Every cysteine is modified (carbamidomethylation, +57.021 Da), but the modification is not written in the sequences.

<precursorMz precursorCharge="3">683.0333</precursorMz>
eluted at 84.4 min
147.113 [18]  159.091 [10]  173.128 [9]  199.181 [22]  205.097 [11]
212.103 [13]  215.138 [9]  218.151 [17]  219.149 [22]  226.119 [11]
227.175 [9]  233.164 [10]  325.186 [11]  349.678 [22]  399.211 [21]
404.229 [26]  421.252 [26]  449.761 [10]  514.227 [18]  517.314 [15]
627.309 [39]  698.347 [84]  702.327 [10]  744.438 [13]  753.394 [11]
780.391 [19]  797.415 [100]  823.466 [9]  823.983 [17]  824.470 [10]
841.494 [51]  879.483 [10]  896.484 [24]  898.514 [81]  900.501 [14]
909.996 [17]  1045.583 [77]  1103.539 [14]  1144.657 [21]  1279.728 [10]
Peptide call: (ac)-M(ox)TNTNLAVVFGPNLLWAK (90%)
Mods: acetylation on the N-terminus and oxidation on M1
Neutral mass: 2046.078 Da
Order taken from the database: M1-V8, N13-L14
Peak identities:
| m/z | ion |
|---|---|
| 147.113 | y1+ |
| 159.091 | W immonium |
| 218.151 | y2+ |
| 325.186 | internal PNL |
| 404.229 | y3+ |
| 421.252 | y7++ |
| 449.761 | y8++ |
| 517.314 | y4+ |
| 744.438 | y6+ |
| 824.470 | y7-NH3+ |
| 841.494 | y7+ |
| 898.514 | y8+ |
| 1045.583 | y9+ |
| 1144.657 | y10+ |

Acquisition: Organism of origin: Homo sapiens. The digest was prepared with trypsin. How were the ions fragmented? By HCD.